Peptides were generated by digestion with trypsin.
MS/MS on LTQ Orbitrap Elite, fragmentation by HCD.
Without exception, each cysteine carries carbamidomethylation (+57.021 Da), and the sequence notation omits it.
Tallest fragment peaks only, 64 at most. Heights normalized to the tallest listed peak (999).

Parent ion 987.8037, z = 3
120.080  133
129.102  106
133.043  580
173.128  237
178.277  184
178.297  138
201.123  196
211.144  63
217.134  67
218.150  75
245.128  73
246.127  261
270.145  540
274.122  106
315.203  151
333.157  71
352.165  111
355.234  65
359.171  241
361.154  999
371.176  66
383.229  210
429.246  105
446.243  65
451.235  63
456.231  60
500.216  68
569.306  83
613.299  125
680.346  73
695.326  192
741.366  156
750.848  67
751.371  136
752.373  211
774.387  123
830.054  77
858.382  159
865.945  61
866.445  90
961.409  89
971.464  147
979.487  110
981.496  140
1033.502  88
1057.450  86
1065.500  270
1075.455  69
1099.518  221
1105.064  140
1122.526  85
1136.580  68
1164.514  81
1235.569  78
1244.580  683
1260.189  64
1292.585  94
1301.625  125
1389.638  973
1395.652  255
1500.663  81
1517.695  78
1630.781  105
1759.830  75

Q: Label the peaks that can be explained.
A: 218.15 = y2 +AK, 315.20 = y3 +P, 429.25 = y4 +N, 774.39 = y7 +CGK, 1033.50 = y9 +CV, 1235.57 = y11 +AM, 1292.59 = y12 +G, 1389.64 = y13 +P, 695.33 = y13(2+), 1517.70 = y14 +Q, 1630.78 = y15 +L, 1759.83 = y16 +E, 1065.50 = y19(2+) +PLC, 1122.53 = y20(2+) +N, 1244.58 = y22(2+) +PF, 201.12 = b2 +SL, 361.15 = b3 +C, 129.10 = y1-18, 1500.66 = y14-17, 750.85 = y14-17(2+), 456.23 = b4-18, 173.13 = a2, 333.16 = a3, 211.14 = internal IP, 217.13 = internal PF-28, 245.13 = internal PF, 246.13 = internal LC-28, 274.12 = internal LC, 359.17 = internal PFN, 371.18 = internal CIP, 500.22 = internal PLCE, 569.31 = internal PFNPL, 613.30 = internal PLCEL, 120.08 = imm. F, 133.04 = imm. C(cam)

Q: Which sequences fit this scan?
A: SLCIPFNPLCELQPGAMCVCGKNPAK, 99%

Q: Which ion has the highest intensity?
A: You are looking at b3 at m/z 361.154, which corresponds to the first 3 residues (SLC), charge 1+.